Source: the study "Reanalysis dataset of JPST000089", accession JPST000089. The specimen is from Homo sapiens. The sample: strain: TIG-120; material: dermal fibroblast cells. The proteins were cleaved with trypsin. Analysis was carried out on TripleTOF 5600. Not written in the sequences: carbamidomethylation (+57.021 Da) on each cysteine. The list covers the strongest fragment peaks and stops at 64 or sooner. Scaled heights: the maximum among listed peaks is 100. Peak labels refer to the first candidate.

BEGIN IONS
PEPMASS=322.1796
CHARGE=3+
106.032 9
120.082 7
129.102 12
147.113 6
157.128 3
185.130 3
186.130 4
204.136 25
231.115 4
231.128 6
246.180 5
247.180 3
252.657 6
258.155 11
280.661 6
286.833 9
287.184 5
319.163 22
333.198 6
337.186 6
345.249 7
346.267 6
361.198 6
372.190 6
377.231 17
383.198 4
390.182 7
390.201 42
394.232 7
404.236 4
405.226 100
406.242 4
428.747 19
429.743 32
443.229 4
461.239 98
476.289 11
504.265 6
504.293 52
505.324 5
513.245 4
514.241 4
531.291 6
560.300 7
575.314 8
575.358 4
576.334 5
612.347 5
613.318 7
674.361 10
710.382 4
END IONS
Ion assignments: y1 +K (147.113), y2 +G (204.136), y3 +D (319.163), y4 +A (390.201), y5 +A (461.239), y6 +V (560.300), y6 2+ (280.661), b2 +RT (258.155), b3 +F (405.226), b4 +V (504.293), y1-H2O (129.102), y4-H2O (372.190), y5-H2O (443.229), a3 (377.231), imm F (120.082)
Interpretation: RTFVAADGK - 99%
Modified residues: none; Chemical formula: C42H69N13O13; Theoretical neutral mass: 963.5138 Da; Share of listed intensity explained: 63%; Bond coverage: 7 of 8; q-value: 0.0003; Protein: Glia-derived nexin (SERPINE2, P07093); Species: Homo sapiens